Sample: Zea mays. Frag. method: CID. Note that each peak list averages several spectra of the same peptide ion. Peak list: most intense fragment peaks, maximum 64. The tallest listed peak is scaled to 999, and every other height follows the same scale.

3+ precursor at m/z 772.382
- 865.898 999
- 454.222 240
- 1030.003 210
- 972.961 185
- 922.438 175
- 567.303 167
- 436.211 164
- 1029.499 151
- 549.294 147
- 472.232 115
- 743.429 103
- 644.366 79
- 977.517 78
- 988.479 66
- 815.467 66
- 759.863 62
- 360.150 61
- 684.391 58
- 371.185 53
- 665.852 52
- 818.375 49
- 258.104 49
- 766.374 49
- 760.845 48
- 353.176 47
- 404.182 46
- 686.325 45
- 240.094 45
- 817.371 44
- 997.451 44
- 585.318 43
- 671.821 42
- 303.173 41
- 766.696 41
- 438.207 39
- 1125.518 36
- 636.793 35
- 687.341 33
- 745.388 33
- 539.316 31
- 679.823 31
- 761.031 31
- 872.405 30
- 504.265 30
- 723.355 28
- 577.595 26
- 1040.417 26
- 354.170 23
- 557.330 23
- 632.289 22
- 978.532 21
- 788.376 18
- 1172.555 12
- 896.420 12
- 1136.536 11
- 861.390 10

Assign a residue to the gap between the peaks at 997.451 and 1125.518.
Observed 128.067, residue mass 128.059, matched to glutamine (Q).

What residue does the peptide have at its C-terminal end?
R, that is, arginine.

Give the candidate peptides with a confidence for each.
EQLTIPDFVFQHDLEVN[+0.9840]GGR
Estimated probability: 0.99
Lower-ranked matches: none

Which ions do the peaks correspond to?
404.182 -> y4, 632.289 -> y6, 997.451 -> y9, 1125.518 -> y10, 636.793 -> y11++, 686.325 -> y12++, 759.863 -> y13++, 817.371 -> y14++, 865.898 -> y15++, 922.438 -> y16++, 972.961 -> y17++, 1029.499 -> y18++, 258.104 -> b2, 371.185 -> b3, 472.232 -> b4, 585.318 -> b5, 240.094 -> b2-H2O, 353.176 -> b3-H2O, 454.222 -> b4-H2O, 567.303 -> b5-H2O, 766.374 -> p-H2O+++, 766.696 -> p-NH3+++, 360.150 -> internal PDF, 1030.003 -> y18++ M+1